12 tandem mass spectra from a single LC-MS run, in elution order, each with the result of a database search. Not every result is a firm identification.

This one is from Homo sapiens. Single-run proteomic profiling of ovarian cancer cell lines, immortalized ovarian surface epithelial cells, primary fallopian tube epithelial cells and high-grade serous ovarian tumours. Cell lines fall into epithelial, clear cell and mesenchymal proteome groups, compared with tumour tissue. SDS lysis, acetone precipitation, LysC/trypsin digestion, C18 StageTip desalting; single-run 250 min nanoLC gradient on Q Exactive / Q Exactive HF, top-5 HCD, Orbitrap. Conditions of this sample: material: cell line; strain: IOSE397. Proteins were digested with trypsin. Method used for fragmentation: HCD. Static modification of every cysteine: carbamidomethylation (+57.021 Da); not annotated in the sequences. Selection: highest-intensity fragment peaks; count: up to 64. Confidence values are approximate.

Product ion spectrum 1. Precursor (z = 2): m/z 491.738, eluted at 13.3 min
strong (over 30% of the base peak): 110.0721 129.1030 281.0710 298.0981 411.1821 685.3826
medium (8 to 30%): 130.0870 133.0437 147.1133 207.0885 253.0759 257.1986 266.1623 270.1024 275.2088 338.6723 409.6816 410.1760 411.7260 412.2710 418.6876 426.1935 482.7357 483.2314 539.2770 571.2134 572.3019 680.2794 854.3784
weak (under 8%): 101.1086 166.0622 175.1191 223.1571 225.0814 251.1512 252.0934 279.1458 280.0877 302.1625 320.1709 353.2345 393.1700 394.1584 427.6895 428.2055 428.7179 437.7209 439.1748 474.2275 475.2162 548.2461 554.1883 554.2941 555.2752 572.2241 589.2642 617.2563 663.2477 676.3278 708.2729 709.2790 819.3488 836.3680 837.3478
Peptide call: CHICHKK
Probability: 90%
Protein's organism: Homo sapiens | Neutral mass: 981.461 Da
Matched peaks: {"101.1086": "K immonium", "110.0721": "H immonium", "129.1030": "y1-18", "130.0870": "y1-17", "133.0437": "a1", "147.1133": "y1", "223.1571": "internal HI-28", "251.1512": "internal HI", "257.1986": "y2-18", "266.1623": "internal HK", "270.1024": "a2", "275.2088": "y2", "280.0877": "b2-18", "298.0981": "b2", "393.1700": "b3-18", "409.6816": "b6-18^2", "410.1760": "b6-17^2", "411.1821": "b3", "411.7260": "y6^2", "412.2710": "y3", "418.6876": "b6^2", "426.1935": "internal CHK", "482.7357": "prec-18^2", "483.2314": "prec-17^2", "539.2770": "internal ICHK", "555.2752": "y4-17", "571.2134": "b4", "572.3019": "y4", "680.2794": "a5", "685.3826": "y5", "708.2729": "b5", "819.3488": "b6-17", "836.3680": "b6"}

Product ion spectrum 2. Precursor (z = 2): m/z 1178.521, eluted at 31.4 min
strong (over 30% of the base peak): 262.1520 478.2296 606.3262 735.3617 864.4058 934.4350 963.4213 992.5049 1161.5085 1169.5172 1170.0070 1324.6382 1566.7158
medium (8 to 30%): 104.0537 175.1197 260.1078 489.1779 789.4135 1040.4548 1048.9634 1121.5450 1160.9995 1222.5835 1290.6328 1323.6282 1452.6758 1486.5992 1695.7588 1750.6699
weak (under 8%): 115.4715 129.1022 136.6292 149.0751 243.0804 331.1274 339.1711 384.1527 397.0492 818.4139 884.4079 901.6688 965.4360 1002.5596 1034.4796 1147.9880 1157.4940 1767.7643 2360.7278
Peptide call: MQNDTAENETTEKEEKSESR
Probability: 99%
Protein's organism: Homo sapiens | Neutral mass: 2355.027 Da
Matched peaks: {"104.0537": "M immonium", "175.1197": "y1", "243.0804": "b2-17", "260.1078": "b2", "262.1520": "y2", "331.1274": "internal NDT", "478.2296": "y4", "489.1779": "b4", "606.3262": "y5", "735.3617": "y6", "864.4058": "y7", "934.4350": "y16^2", "992.5049": "y8", "1040.4548": "y18-17^2", "1048.9634": "y18^2", "1121.5450": "y9", "1169.5172": "prec-18^2", "1170.0070": "prec-17^2", "1222.5835": "y10", "1323.6282": "y11", "1452.6758": "y12", "1566.7158": "y13", "1695.7588": "y14"}

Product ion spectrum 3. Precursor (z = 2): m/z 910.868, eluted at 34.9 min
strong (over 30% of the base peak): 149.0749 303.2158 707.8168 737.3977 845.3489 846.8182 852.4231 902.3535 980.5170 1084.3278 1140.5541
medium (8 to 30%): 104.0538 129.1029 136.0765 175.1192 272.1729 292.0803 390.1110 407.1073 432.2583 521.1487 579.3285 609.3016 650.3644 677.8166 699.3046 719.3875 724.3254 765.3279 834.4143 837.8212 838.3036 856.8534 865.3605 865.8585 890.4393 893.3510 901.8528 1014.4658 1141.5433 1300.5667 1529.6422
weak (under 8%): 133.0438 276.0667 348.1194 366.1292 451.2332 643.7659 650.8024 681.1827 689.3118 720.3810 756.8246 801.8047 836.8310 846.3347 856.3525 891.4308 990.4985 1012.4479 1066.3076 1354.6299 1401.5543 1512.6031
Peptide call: MCDNCCKDSAFERK
Probability: 99%
Protein's organism: Homo sapiens | Neutral mass: 1819.721 Da
Matched peaks: {"104.0538": "M immonium", "129.1029": "y1-18", "133.0438": "C(cam) immonium", "276.0667": "internal CD", "292.0803": "b2", "303.2158": "y2", "390.1110": "internal CDN", "407.1073": "b3", "432.2583": "y3", "521.1487": "b4", "579.3285": "y4", "650.3644": "y5", "650.8024": "y10^2", "681.1827": "b5", "699.3046": "y11-17^2", "707.8168": "y11^2", "719.3875": "y6-18", "720.3810": "y6-17", "737.3977": "y6", "756.8246": "y12-17^2", "765.3279": "y12^2", "834.4143": "y7-18", "836.8310": "y13-17^2", "837.8212": "b13^2", "845.3489": "y13^2", "852.4231": "y7", "901.8528": "prec-18^2", "902.3535": "prec-17^2", "980.5170": "y8", "1084.3278": "b8", "1140.5541": "y9", "1300.5667": "y10", "1529.6422": "y12"}

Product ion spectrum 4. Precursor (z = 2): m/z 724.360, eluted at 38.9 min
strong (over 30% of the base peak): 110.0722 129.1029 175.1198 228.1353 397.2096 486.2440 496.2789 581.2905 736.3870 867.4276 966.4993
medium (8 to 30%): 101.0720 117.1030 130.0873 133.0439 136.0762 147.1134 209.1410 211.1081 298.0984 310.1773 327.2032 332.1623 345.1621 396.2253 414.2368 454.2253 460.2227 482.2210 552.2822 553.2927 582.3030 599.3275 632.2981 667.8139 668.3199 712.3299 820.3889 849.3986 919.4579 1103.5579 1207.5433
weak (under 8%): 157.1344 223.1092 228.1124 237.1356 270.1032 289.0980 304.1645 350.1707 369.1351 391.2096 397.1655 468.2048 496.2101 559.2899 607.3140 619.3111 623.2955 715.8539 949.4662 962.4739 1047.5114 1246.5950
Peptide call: LACHVMHLSSHR
Probability: 99%
Protein's organism: Homo sapiens | Neutral mass: 1446.705 Da
Matched peaks: {"110.0722": "H immonium", "133.0439": "C(cam) immonium", "157.1344": "a2", "175.1198": "y1", "209.1410": "internal HV-28", "237.1356": "internal HV", "270.1032": "internal CH-28", "298.0984": "internal CH", "345.1621": "b3", "369.1351": "internal ACH", "397.1655": "internal CHV", "454.2253": "a4", "468.2048": "internal ACHV", "482.2210": "b4", "486.2440": "y4", "552.2822": "y9^2", "553.2927": "a5", "581.2905": "b5", "582.3030": "y5-17", "599.3275": "y5", "623.2955": "y10-18^2", "632.2981": "y10^2", "667.8139": "y11^2", "668.3199": "y11^2 isotope", "712.3299": "b6", "736.3870": "y6", "867.4276": "y7", "949.4662": "y8-17", "962.4739": "b8", "966.4993": "y8", "1103.5579": "y9"}

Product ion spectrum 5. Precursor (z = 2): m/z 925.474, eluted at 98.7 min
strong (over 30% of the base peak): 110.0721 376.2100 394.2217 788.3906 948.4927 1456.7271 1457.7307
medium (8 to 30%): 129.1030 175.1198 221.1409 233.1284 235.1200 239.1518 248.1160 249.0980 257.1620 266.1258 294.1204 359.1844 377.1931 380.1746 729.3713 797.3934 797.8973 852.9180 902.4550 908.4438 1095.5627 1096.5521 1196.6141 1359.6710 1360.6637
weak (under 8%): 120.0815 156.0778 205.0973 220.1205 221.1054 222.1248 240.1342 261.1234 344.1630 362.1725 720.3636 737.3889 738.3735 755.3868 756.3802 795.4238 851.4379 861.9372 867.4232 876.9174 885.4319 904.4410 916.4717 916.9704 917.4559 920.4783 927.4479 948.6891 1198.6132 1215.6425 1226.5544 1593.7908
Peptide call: KQHPYTFPGGSGTVFAR
Probability: 99%
Protein's organism: Homo sapiens | Neutral mass: 1848.933 Da
Matched peaks: {"110.0721": "H immonium", "120.0815": "F immonium", "175.1198": "y1", "233.1284": "internal PY-28", "235.1200": "internal HP", "239.1518": "b2-18", "240.1342": "b2-17", "257.1620": "b2", "261.1234": "internal PY", "266.1258": "internal QH", "344.1630": "internal PYT-18", "362.1725": "internal PYT", "376.2100": "b3-18", "377.1931": "b3-17", "394.2217": "b3", "720.3636": "y7-17", "729.3713": "b14^2", "737.3889": "y7", "755.3868": "b6", "788.3906": "y15-18^2", "797.3934": "y15^2", "797.8973": "y15^2 isotope", "851.4379": "y9", "852.9180": "y16-17^2", "885.4319": "b7-17", "902.4550": "b7", "916.4717": "prec-18^2", "916.9704": "prec-17^2", "948.4927": "y10", "1095.5627": "y11", "1196.6141": "y12", "1359.6710": "y13", "1360.6637": "y13 isotope", "1456.7271": "y14", "1457.7307": "b14", "1593.7908": "y15"}

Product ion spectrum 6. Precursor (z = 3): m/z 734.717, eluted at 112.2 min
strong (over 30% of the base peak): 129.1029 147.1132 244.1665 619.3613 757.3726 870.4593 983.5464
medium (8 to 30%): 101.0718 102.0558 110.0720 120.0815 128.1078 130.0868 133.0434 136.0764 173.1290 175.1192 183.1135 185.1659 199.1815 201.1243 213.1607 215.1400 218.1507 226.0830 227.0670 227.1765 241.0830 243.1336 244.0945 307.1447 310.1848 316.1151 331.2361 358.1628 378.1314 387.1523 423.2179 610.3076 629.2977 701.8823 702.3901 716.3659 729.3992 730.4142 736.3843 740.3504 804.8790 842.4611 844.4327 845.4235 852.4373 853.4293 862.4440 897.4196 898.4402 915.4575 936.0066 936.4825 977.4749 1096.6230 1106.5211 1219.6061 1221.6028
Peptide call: KLEEEQIILEDQN[Deamidated]CKLAK
Probability: 95%
Protein's organism: Homo sapiens | Neutral mass: 2201.129 Da
Matched peaks: {"101.0718": "Q immonium", "102.0558": "E immonium", "129.1029": "y1-18", "130.0868": "y1-17", "133.0434": "C(cam) immonium", "147.1132": "y1", "199.1815": "internal II-28", "201.1243": "y2-17", "215.1400": "internal LE-28", "218.1507": "y2", "227.1765": "internal II", "243.1336": "internal LE", "244.0945": "internal DQ", "310.1848": "y5^2", "331.2361": "y3", "358.1628": "internal LED", "387.1523": "internal EEQ", "423.2179": "y7-17^2", "610.3076": "y10^2", "619.3613": "y5", "740.3504": "b6-17", "757.3726": "b6", "842.4611": "a7", "845.4235": "y7-17", "852.4373": "b7-18", "853.4293": "b7-17", "862.4440": "y7", "870.4593": "b7", "977.4749": "y8", "983.5464": "b8", "1096.6230": "b9", "1106.5211": "y9", "1219.6061": "y10"}

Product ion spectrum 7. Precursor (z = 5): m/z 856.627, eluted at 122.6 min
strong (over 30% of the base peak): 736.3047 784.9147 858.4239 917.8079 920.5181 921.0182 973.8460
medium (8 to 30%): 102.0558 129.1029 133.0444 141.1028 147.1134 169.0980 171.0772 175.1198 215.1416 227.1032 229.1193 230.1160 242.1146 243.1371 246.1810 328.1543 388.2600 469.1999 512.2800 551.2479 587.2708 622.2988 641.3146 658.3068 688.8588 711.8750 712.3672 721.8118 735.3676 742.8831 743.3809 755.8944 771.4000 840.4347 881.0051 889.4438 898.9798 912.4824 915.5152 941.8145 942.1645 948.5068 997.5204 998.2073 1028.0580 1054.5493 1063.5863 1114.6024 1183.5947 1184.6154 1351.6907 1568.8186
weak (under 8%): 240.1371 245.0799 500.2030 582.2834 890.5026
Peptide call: STAPETAIECTQAPAPASEDEKVVVEPPEGEEKVEKAEVK
Probability: 90%
Protein's organism: Homo sapiens | Neutral mass: 4278.099 Da
Matched peaks: {"102.0558": "E immonium", "129.1029": "y1-18", "133.0444": "C(cam) immonium", "147.1134": "y1", "171.0772": "b2-18", "240.1371": "internal APA", "242.1146": "b3-18", "246.1810": "y2", "328.1543": "internal PET", "500.2030": "internal PASED", "587.2708": "b6", "641.3146": "internal PETAIE", "658.3068": "b7", "771.4000": "b8", "784.9147": "y14^2", "840.4347": "y15-18^2", "898.9798": "y16^2", "917.8079": "y25^3", "948.5068": "y17^2", "973.8460": "y27^3", "997.5204": "y28^3", "1568.8186": "y14"}

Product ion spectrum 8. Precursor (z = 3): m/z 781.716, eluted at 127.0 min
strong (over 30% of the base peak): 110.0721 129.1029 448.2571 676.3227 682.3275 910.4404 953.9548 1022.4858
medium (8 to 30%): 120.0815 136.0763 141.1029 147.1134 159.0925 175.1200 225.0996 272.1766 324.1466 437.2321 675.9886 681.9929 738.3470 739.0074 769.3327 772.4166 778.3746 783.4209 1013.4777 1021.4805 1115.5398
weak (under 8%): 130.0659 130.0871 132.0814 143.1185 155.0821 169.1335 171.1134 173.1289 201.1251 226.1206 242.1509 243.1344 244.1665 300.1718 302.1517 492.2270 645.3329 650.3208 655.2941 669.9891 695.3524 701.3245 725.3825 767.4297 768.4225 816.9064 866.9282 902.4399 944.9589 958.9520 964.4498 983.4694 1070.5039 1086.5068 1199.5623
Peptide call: IWHSSTYRLESTLNYGMER
Probability: 99%
Protein's organism: Homo sapiens | Neutral mass: 2342.126 Da
Matched peaks: {"110.0721": "H immonium", "136.0763": "Y immonium", "159.0925": "W immonium", "175.1200": "y1", "225.0996": "internal HS", "243.1344": "internal LE", "272.1766": "a2", "300.1718": "b2", "324.1466": "internal WH", "437.2321": "b3", "492.2270": "y4", "655.2941": "y5", "681.9929": "y17^3", "682.3275": "y17^3 isotope", "769.3327": "y6", "866.9282": "y14^2", "910.4404": "y15^2", "944.9589": "y16-18^2", "953.9548": "y16^2", "983.4694": "y8", "1013.4777": "y17-18^2", "1022.4858": "y17^2", "1070.5039": "y9", "1115.5398": "y18^2"}

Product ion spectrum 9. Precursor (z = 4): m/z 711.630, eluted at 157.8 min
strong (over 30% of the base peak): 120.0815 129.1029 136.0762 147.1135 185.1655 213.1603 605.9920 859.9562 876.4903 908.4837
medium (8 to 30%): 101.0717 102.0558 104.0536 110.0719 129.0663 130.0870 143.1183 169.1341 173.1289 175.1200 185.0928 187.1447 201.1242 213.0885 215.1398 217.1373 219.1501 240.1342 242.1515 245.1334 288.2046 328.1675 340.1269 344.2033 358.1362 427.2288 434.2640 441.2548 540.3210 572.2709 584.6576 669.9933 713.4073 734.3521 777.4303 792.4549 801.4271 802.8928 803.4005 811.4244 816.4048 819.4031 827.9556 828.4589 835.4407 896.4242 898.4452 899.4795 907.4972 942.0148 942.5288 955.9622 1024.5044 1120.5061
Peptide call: VLMLTLQNDPPSLETGVQDKEM[Oxidation]LKK
Probability: 90%
Protein's organism: Homo sapiens | Neutral mass: 2842.491 Da
Matched peaks: {"101.0717": "Q immonium", "102.0558": "E immonium", "104.0536": "M immonium", "129.1029": "y1-18", "130.0870": "y1-17", "147.1135": "y1", "185.1655": "a2", "213.1603": "b2", "344.2033": "b3", "358.1362": "internal QND", "540.3210": "b5-18", "605.9920": "y16^3", "811.4244": "y14^2", "827.9556": "y15-64^2", "828.4589": "y15-64^2 isotope", "859.9562": "y15^2", "876.4903": "y16-64^2", "899.4795": "y16-18^2", "907.4972": "y7", "908.4837": "y16^2"}

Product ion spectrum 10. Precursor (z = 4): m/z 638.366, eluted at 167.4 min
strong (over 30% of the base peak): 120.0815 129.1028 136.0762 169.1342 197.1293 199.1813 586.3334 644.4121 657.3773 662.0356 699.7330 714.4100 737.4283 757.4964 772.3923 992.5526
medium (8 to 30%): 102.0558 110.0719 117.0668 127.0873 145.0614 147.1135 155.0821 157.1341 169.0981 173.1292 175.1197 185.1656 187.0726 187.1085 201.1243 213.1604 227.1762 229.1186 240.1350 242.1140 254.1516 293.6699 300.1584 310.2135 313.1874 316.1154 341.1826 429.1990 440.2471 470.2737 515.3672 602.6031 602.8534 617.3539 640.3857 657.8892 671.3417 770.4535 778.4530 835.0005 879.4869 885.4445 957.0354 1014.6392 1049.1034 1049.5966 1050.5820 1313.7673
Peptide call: SGPVILADEIKNPAMEKLELVRK
Probability: 99%
Protein's organism: Homo sapiens | Neutral mass: 2549.435 Da
Matched peaks: {"102.0558": "E immonium", "117.0668": "a2", "129.1028": "y1-18", "145.0614": "b2", "147.1135": "y1", "242.1140": "b3", "254.1516": "internal GPV", "300.1584": "internal LAD", "310.2135": "internal PVI", "313.1874": "a4", "316.1154": "internal ADE", "341.1826": "b4", "429.1990": "internal LADE", "515.3672": "y4", "644.4121": "y5", "662.0356": "y17^3", "699.7330": "y18^3", "714.4100": "y12^2", "737.4283": "y19^3", "757.4964": "y6", "770.4535": "y20^3", "778.4530": "y13^2", "835.0005": "y14^2", "957.0354": "y16^2", "992.5526": "y17^2", "1014.6392": "y8", "1049.1034": "y18^2", "1049.5966": "y18^2 isotope", "1313.7673": "y11"}

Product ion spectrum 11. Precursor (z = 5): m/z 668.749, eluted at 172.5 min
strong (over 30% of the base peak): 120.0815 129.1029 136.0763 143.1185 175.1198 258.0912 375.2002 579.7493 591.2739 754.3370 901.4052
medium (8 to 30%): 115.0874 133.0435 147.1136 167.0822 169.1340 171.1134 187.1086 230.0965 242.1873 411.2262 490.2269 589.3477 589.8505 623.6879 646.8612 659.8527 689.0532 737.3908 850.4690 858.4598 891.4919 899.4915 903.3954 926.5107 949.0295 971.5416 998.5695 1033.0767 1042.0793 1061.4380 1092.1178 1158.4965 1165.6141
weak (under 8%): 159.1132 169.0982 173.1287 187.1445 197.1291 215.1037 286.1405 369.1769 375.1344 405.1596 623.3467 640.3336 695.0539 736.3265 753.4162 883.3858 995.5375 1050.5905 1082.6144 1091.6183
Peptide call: LKETAESVLKKPVVDCVVSVPCFYTDAER
Probability: 98%
Protein's organism: Homo sapiens | Neutral mass: 3338.709 Da
Matched peaks: {"120.0815": "F immonium", "133.0435": "C(cam) immonium", "136.0763": "Y immonium", "159.1132": "internal SV-28", "169.0982": "internal SV-18", "169.1340": "internal PV-28", "175.1198": "y1", "187.1086": "internal SV", "197.1291": "internal PV", "215.1037": "internal VD", "230.0965": "internal PC-28", "242.1873": "b2", "258.0912": "internal PC", "375.1344": "internal VDC", "375.2002": "y3", "405.1596": "internal PCF", "411.2262": "internal PVVD", "490.2269": "y4", "579.7493": "y9^2", "591.2739": "y5", "695.0539": "b19^3", "736.3265": "y6-18", "754.3370": "y6", "858.4598": "b8", "899.4915": "b16^2", "901.4052": "y7", "949.0295": "b17^2", "971.5416": "b9", "998.5695": "b18^2", "1033.0767": "b19-18^2", "1042.0793": "b19^2", "1061.4380": "y8", "1082.6144": "b10-17", "1091.6183": "b20^2", "1092.1178": "b20^2 isotope", "1158.4965": "y9"}

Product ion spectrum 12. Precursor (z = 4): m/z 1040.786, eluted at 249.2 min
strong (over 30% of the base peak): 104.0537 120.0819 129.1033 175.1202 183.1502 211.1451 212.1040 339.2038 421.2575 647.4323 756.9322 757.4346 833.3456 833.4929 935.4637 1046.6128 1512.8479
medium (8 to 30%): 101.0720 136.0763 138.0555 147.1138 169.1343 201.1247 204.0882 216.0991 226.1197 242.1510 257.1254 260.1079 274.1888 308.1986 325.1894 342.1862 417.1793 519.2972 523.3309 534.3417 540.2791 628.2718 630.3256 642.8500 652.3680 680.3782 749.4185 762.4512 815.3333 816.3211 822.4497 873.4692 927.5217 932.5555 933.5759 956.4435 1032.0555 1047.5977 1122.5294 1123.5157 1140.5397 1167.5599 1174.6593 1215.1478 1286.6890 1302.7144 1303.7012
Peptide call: MQSSIN[Deamidated]GNPPLPNPFGDPNLSQPIMPIQQNVADILFVR
Probability: 75%
Alternative assignments: MQSSINGN[Deamidated]PPLPNPFGDPNLSQPIMPIQQNVADILFVR (prob. 10%)
The peaks do not settle the modification site.
Protein's organism: Homo sapiens | Neutral mass: 4159.115 Da
Matched peaks (best match): {"101.0720": "Q immonium", "104.0537": "M immonium", "120.0819": "F immonium", "175.1202": "y1", "183.1502": "internal PL-28", "201.1247": "internal SI", "211.1451": "internal PL", "212.1040": "internal NP", "216.0991": "internal QS", "226.1197": "internal QP", "242.1510": "internal IQ", "257.1254": "internal QQ", "260.1079": "b2", "274.1888": "y2", "308.1986": "internal PPL", "325.1894": "internal LPN", "339.2038": "internal QPI", "342.1862": "internal PIM", "417.1793": "internal PFGD", "421.2575": "y3", "519.2972": "internal PPLPN", "534.3417": "y4", "540.2791": "internal PNLSQ", "628.2718": "internal PNPFGD", "642.8500": "y11-18^2", "647.4323": "y5", "680.3782": "internal PIMPIQ", "756.9322": "y13^2", "757.4346": "y13^2 isotope", "762.4512": "y6", "815.3333": "b8-18", "816.3211": "b8-17", "822.4497": "y14^2", "833.3456": "b8", "833.4929": "y7", "927.5217": "y16^2", "932.5555": "y8", "1046.6128": "y9", "1122.5294": "b11-18", "1123.5157": "b11-17", "1140.5397": "b11", "1174.6593": "y10", "1302.7144": "y11", "1512.8479": "y13"}